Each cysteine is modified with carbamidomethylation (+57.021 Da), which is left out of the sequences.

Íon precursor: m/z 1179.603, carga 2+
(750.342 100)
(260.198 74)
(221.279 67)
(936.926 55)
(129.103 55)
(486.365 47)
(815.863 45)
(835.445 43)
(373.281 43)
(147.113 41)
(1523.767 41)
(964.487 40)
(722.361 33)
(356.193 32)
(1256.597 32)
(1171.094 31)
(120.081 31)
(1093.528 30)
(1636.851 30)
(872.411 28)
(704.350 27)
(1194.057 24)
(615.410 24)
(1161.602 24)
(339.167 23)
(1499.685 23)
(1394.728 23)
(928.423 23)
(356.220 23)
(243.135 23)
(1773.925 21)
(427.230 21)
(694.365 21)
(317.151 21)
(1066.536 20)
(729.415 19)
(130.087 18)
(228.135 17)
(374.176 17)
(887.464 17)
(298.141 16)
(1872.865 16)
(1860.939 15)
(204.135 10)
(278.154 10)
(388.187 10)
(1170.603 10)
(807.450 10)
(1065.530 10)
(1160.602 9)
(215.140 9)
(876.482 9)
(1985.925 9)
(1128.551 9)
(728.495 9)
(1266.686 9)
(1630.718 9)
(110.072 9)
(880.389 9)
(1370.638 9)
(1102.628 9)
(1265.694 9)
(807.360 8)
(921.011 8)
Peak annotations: [(147.113, "y1"), (260.198, "y2"), (373.281, "y3"), (486.365, "y4"), (615.410, "y5"), (728.495, "y6"), (1102.628, "y9"), (1265.694, "y10"), (1394.728, "y11"), (1523.767, "y12"), (1636.851, "y13"), (1773.925, "y14"), (887.464, "y14^2"), (1860.939, "y15"), (228.135, "b2"), (356.193, "b3"), (427.230, "b4"), (722.361, "b7"), (835.445, "b8"), (964.487, "b9"), (1093.528, "b10"), (1256.597, "b11"), (1370.638, "b12"), (1499.685, "b13"), (750.342, "b13^2"), (1630.718, "b14"), (815.863, "b14^2"), (872.411, "b15^2"), (1872.865, "b16"), (936.926, "b16^2"), (1985.925, "b17"), (129.103, "y1-H2O"), (130.087, "y1-NH3"), (339.167, "b3-NH3"), (704.350, "b7-H2O"), (807.360, "b14-NH3^2"), (928.423, "b16-NH3^2"), (694.365, "a7"), (807.450, "a8"), (1065.530, "a10"), (1170.603, "prec-H2O^2"), (1171.094, "prec-NH3^2"), (215.140, "int. LE-CO"), (243.135, "int. LE"), (356.220, "int. LEL"), (374.176, "int. EML"), (110.072, "H immonium"), (1266.686, "y10 13C")]
Proposed peptide: LNQAASHLEEYNEMLELILK (prob. 99%)
PTMs: none
Monoisotopic mass: 2357.1937 Da
Cleavages seen: 18 of 19
From protein: Nesprin-1 (SYNE1, Q8NF91)
Neutral mass: 2357.191 Da
Order not fixed by the main ion series: L1-N2

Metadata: Biological source: Homo sapiens. Experimental condition: material: kidney tissue; method: LC-MS/MS, Q Exactive HF. The enzyme used for digestion was trypsin. Dissociation method: HCD.